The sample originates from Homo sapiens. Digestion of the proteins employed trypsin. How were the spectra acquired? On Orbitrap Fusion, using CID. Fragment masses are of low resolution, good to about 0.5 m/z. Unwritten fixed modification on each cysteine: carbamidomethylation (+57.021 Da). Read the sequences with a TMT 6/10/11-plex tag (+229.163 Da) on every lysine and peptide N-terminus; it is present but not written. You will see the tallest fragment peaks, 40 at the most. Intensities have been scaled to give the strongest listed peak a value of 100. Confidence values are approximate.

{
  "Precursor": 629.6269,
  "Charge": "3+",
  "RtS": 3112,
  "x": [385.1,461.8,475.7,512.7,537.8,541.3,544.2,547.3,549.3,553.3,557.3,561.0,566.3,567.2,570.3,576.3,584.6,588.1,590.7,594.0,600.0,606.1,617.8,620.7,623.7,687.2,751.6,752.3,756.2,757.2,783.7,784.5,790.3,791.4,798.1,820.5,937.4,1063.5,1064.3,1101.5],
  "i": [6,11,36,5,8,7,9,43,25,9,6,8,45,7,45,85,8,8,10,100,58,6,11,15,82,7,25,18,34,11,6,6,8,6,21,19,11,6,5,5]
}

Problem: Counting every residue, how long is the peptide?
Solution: The peptide has 15 residues.

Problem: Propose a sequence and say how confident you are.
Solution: GPCPDGHFYLEHSAA [almost certain]

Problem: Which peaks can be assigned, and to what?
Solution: 385.1: y4, 475.7: b7 2+, 537.8: y9 2+, 544.2: b3, 547.3: b12 3+, 549.3: b8 2+, 557.3: y10-H2O 2+, 566.3: y10 2+, 576.3: b13 3+, 600.0: b14 3+, 687.2: b10 2+, 752.3: y13 2+ or b11 2+, 756.2: b5, 757.2: b5 13C, 790.3: y7, 820.5: b12 2+, 937.4: y8